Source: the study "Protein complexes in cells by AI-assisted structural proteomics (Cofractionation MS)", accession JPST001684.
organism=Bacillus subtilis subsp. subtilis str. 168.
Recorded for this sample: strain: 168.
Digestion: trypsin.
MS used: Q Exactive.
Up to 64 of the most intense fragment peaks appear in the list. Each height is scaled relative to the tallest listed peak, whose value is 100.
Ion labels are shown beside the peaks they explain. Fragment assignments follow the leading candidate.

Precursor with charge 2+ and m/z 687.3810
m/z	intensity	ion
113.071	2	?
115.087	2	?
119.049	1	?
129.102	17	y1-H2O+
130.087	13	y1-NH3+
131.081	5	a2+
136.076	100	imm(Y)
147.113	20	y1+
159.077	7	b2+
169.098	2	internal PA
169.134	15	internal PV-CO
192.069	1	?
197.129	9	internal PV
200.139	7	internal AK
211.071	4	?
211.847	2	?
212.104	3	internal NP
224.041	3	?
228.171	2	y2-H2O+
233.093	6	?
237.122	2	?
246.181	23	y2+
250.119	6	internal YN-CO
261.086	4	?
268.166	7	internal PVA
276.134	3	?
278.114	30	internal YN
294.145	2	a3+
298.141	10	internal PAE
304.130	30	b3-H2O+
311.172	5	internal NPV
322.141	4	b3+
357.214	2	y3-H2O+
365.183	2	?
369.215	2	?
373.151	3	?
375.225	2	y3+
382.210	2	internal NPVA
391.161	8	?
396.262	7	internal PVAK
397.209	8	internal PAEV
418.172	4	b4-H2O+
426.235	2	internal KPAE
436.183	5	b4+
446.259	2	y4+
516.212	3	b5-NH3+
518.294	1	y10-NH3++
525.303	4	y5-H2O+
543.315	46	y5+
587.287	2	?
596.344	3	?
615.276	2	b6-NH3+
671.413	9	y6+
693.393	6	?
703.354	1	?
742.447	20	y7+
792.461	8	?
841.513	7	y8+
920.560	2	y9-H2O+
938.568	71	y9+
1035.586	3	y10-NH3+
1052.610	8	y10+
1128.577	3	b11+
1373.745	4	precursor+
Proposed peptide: GTYNPVAKPAEVK - high
Molecular formula: C62H100N16O19; Cleavages seen: 11 of 12; Protein: Small ribosomal subunit protein bS16 (rpsP, P21474); Taxon: Bacillus subtilis; Measured neutral mass: 1372.747 Da; Cleavage: one end was not made by the enzyme; Order not shown by the fragments: G1-T2